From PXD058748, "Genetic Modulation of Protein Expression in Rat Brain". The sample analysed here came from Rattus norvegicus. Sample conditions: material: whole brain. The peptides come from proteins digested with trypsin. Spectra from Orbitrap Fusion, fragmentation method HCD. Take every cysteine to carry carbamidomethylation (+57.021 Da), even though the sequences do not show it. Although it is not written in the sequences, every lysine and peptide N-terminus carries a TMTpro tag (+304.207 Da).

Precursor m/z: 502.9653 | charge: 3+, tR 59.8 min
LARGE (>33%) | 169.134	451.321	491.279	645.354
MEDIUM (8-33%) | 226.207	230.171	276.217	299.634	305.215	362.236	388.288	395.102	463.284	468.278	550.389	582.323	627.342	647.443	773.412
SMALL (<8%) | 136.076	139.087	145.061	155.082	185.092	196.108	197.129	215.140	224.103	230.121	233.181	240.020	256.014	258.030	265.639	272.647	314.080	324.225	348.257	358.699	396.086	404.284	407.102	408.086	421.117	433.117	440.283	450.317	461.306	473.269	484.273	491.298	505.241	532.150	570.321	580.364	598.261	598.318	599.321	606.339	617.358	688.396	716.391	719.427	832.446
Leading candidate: GEPGAGSPVK [0.99]
Mods: only the fixed ones
Formula: C54[13C]14H113N13[15N]4O20
Calculated mass: 1505.8699 Da
Bonds covered: 8 of 9
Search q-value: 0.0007
Protein match: 5-oxoprolinase (Oplah, P97608)
Protein positions: 145-154
Observed mass: 1505.874 Da
Order taken from the database: P3-G4
Interpreted peaks: 145.061 is GS internal, 155.082 is PG internal, 169.134 is PV-28 internal, 185.092 is SP internal, 197.129 is PV internal, 305.215 is cleaved tag, 324.225 is y3^2, 362.236 is b1, 451.321 is y1, 463.284 is a2, 473.269 is b2-18, 491.279 is b2, 550.389 is y2, 570.321 is b3-18, 617.358 is a4, 627.342 is b4-18, 645.354 is b4, 647.443 is y3, 688.396 is a5, 716.391 is b5, 773.412 is b6